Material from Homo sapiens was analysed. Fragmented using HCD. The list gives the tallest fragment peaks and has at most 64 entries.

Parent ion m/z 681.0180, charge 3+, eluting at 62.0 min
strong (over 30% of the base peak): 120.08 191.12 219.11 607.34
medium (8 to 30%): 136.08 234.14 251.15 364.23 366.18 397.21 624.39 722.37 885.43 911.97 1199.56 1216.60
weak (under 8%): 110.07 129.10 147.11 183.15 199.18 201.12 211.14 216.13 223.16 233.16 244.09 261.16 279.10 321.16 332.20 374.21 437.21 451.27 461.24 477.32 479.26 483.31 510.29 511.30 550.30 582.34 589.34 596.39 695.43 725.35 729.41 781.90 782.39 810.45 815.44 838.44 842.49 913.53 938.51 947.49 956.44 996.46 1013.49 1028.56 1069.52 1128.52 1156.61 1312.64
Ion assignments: 120.08 imm. F | 607.34 y5 | 191.12 a2 | 219.11 b2 | 397.21 y3 | 722.37 y6 | 136.08 imm. Y | 911.97 y15++ | 234.14 y2 | 885.43 y7 | 366.18 b3 | 251.15 int. LH | 364.23 int. ILH | 1199.56 y10 | 511.30 int. FILH | 233.16 int. FI-CO | 1312.64 y11 | 1128.52 y9 | 129.10 y1-H2O | 725.35 y12++ | 110.07 imm. H | 996.46 y8-NH3 | 244.09 int. DQ | 1013.49 y8 | 589.34 y5-H2O | 261.16 int. FI | 211.14 int. PL | 147.11 y1 | 913.53 b8 | 1156.61 b10 | 729.41 b6 | 374.21 int. PLY | 782.39 y13++ 13C | 183.15 int. PL-CO | 279.10 int. YD | 461.24 int. PLYS | 781.90 y13++ | 510.29 y4 | 223.16 int. LH-CO | 1028.56 b9 | 947.49 y16++ | 332.20 int. AFI | 216.13 y2-H2O | 437.21 int. HLAD | 842.49 b7 | 838.44 y14++ | 477.32 int. ILHL
Peptide call: FAFILHLADQYDPLYSK (prob. 99%)
Modifications: none; Elemental formula: C99H141N21O26; Theoretical neutral mass: 2040.0357 Da; Error: -1.7 ppm; Intensity explained: 87%; From protein: Volume-regulated anion channel subunit LRRC8B (LRRC8B, Q6P9F7); Residues: 366-382; Taxon: Homo sapiens